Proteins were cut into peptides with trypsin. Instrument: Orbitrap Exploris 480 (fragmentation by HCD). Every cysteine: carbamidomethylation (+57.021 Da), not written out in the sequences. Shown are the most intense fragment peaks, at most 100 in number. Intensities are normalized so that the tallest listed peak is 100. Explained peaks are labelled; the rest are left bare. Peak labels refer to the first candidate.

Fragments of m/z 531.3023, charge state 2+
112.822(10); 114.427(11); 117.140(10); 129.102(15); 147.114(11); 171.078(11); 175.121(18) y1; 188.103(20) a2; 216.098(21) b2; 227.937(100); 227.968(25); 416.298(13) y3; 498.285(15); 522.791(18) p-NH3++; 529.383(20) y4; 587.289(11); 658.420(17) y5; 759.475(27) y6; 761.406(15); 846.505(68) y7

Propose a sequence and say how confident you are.
NTSTELKIR
Confidence: 99%

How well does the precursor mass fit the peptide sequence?
Calculated m/z: 531.3011; error: +2.2 ppm.

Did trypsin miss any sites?
1 missed: after K7.